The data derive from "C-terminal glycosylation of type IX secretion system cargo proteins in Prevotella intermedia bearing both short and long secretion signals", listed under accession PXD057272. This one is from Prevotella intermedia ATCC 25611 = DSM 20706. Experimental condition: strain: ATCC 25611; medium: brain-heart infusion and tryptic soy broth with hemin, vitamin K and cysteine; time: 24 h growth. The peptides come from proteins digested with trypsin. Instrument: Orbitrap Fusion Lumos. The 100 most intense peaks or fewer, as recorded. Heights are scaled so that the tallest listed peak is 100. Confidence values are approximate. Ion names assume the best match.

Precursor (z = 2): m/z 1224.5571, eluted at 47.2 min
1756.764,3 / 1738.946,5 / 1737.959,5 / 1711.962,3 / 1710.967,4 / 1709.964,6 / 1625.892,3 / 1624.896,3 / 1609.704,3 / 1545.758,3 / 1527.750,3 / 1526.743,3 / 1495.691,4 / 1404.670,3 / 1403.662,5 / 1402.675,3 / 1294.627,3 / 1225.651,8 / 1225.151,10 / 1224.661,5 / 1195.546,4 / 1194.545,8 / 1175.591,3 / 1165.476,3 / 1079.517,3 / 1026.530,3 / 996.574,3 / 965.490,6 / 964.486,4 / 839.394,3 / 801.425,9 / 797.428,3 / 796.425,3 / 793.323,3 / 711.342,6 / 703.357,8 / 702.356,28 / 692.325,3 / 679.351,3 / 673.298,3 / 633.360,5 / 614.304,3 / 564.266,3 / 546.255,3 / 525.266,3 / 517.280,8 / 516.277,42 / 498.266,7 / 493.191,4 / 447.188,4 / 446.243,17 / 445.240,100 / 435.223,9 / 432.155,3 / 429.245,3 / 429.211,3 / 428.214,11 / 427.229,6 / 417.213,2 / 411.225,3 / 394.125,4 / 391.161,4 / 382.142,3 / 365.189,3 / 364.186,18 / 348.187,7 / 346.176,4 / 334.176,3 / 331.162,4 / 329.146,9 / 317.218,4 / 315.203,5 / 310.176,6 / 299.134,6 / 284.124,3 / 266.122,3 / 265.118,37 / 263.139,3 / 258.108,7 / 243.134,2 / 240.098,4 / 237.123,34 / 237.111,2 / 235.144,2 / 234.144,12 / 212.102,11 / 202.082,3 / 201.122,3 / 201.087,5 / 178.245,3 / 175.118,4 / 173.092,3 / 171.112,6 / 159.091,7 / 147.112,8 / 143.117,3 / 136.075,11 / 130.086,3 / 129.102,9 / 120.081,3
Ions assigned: y1 147.112, y2 234.144, y3 348.187, y4 445.240, y5 516.277, y6 702.356, y7 801.425, y8 964.486, y9 1079.517, y10 1194.545, y14 1609.704, y15 1756.764, b2 265.118, b3 364.186, b4 435.223, b5 564.266, b6 692.325, b7 839.394, y1-H2O 129.102, y1-NH3 130.086, y3-NH3 331.162, y4-H2O 427.229, y4-NH3 428.214, y5-H2O 498.266, b3-H2O 346.176, b4-H2O 417.213, b5-H2O 546.255, a2 237.123, internal-VA-CO 143.117, internal-VA 171.112, internal-AE-CO 173.092, internal-AE 201.087, internal-SN 202.082, internal-PN 212.102, internal-YV-CO 235.144, internal-EQ-H2O 240.098, internal-EQ 258.108, internal-YV 263.139, internal-PNS 299.134, internal-AEQ 329.146, internal-YVA 334.176, internal-QFD 391.161, internal-DDY 394.125, internal-VDDY 493.191, immonium F 120.081, immonium Y 136.075, immonium W 159.091, b2 iso1 266.122, b3 iso1 365.189, y4 iso1 446.243, y5 iso1 517.280, y6 iso1 703.357, y10 iso1 1195.546
Candidate peptides:
- TYVAEQFDSNVDDYVWAPNSK - 99%
Formula: C110H154N26O38
Mass error: +3.2 ppm
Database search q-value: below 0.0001
Observed mass: 2447.100 Da
Order taken from the database: T1-Y2, D8-V11